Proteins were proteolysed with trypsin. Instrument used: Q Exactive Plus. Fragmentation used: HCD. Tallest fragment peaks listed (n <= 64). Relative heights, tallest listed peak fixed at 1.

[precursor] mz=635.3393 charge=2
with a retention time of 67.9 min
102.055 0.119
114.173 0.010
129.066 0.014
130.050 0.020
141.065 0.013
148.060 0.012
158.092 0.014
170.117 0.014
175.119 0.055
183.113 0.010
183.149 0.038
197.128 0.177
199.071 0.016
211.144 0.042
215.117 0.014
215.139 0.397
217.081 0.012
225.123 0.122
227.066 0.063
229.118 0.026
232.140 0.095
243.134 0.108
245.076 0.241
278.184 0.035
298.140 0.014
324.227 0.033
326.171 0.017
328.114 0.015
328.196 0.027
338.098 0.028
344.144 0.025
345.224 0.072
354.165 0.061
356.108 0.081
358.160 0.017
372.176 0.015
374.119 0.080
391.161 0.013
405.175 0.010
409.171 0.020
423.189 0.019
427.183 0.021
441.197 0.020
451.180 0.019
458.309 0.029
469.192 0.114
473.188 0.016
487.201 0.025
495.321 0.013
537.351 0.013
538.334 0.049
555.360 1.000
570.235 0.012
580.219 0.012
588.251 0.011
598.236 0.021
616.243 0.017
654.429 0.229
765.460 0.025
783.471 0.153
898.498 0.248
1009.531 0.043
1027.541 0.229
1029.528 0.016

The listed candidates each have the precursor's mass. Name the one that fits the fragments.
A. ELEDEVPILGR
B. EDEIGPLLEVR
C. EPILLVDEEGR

A, that is, ELEDEVPILGR.

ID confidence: 0.99
Fragment annotation: 102.055 [a1]; 158.092 [y1-NH3]; 175.119 [y1]; 183.149 [int PI-CO]; 197.128 [int VP]; 211.144 [int PI]; 215.139 [a2]; 217.081 [int ED-CO]; 225.123 [b2-H2O]; 227.066 [int ED-H2O]; 229.118 [int EV]; 232.140 [y2]; 243.134 [b2]; 245.076 [int ED]; 278.184 [y5++]; 324.227 [int PIL]; 326.171 [int EVP]; 328.196 [y3-NH3]; 344.144 [int DEV]; 345.224 [y3]; 354.165 [b3-H2O]; 356.108 [int EDE-H2O]; 358.160 [int LED]; 372.176 [b3]; 374.119 [int EDE]; 441.197 [int DEVP]; 458.309 [y4]; 469.192 [b4-H2O]; 473.188 [int EDEV]; 487.201 [b4]; 538.334 [y5-NH3]; 555.360 [y5]; 588.251 [a5]; 598.236 [b5-H2O]; 616.243 [b5]; 654.429 [y6]; 765.460 [y7-H2O]; 783.471 [y7]; 898.498 [y8]; 1009.531 [y9-H2O]; 1027.541 [y9]